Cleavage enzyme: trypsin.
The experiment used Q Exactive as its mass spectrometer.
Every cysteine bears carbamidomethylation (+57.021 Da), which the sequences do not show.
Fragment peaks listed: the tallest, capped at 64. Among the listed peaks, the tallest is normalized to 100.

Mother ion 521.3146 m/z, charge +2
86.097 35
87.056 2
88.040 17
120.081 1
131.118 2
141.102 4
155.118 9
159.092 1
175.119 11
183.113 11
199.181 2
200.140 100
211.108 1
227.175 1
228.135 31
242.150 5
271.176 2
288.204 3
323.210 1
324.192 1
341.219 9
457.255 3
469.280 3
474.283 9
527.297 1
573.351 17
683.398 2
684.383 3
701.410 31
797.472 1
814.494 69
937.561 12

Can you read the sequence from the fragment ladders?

Given a precursor m/z of 521.3146 and a charge of 2+, the neutral mass equals 1040.615 Da.

y ladder as read from the C-terminus, with water plus a proton (19.018) as the base:
y1 175.119: +156.101 = R
y2 288.204: +113.085 = L/I
y3 474.283: +186.079 = W
y4 573.351: +99.068 = V
y5 701.410: +128.059 = Q
y6 814.494: +113.084 = L/I
Between the last y ion and the whole peptide (MH+): 227.13 = tentatively A + R, or L/I + N, or Q + V, order unknown

b series, N-terminal end first, starting from the mass of a proton (1.007):
b2 228.135: +227.128 = tentatively A + R, or L/I + N, or Q + V, order unknown
b3 341.219: +113.084 = L/I
b4 469.280: +128.061 = Q

From these steps alone: {227.128}LQVWLR. L stands for leucine or isoleucine, which have the same mass.

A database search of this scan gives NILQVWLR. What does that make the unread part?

Gap 227.128 -> NI (227.127)
Peptide mass: 1040.613 Da (calculated).

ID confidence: confident
Fragment assignments:
175.119,y1
288.204,y2
474.283,y3
573.351,y4
701.410,y5
814.494,y6
228.135,b2
341.219,b3
469.280,b4
271.176,y2-NH3
457.255,y3-NH3
684.383,y5-NH3
797.472,y6-NH3
211.108,b2-NH3
323.210,b3-H2O
324.192,b3-NH3
87.056,a1
200.140,a2
199.181,int. IL-CO
227.175,int. IL
242.150,int. LQ
527.297,int. LQVW
86.097,L/I immonium
159.092,W immonium